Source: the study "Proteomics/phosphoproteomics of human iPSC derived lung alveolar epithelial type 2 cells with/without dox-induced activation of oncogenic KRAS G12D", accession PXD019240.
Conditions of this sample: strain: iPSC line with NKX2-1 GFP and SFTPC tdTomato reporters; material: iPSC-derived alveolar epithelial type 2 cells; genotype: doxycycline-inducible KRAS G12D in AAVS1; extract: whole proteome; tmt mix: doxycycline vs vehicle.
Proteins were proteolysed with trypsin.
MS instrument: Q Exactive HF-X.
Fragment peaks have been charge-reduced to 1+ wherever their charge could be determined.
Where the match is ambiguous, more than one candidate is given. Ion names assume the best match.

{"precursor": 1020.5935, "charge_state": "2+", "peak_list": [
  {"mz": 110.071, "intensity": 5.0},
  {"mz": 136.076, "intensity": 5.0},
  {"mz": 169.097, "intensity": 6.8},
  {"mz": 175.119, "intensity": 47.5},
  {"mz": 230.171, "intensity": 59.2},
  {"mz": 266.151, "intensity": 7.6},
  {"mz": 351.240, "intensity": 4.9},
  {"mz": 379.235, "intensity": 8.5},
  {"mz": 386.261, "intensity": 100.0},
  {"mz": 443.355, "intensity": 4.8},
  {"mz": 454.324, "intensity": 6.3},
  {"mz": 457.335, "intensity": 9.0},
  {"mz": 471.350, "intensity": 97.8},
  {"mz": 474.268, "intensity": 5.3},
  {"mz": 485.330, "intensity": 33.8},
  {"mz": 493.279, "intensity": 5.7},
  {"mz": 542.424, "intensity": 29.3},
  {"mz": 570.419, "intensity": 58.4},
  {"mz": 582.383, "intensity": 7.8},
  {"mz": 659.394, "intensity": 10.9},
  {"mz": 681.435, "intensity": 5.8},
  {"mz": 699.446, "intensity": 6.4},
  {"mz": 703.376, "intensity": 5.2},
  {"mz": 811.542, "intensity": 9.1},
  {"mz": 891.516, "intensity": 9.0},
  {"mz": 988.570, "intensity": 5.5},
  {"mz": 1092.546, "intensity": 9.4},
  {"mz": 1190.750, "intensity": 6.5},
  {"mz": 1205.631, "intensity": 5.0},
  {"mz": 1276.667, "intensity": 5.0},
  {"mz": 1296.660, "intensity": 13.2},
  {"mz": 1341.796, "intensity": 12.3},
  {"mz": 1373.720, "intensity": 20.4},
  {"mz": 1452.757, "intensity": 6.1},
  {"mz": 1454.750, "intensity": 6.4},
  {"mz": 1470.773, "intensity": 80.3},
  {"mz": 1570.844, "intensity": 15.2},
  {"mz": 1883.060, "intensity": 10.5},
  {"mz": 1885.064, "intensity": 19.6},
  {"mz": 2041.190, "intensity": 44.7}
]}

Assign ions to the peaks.
ion	m/z
internal PA	169.097
y1	175.119
intact tag	230.171
internal PPA	266.151
internal PPAI	379.235
a2	443.355
b2-17	454.324
internal K[+229.1629]V	457.335
b2	471.350
y4	474.268
internal PPAIN	493.279
a3	542.424
b3	570.419
y6	703.376
y9	1092.546
b9	1190.750
y10	1205.631
y11	1276.667
y12	1373.720
y13-18	1452.757
y13	1470.773

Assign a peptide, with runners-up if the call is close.
LK[+229.1629]VPPAINQFTQALDR (0.99)

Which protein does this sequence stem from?
Large ribosomal subunit protein eL8 (RPL7A, P62424), residues 74 to 89.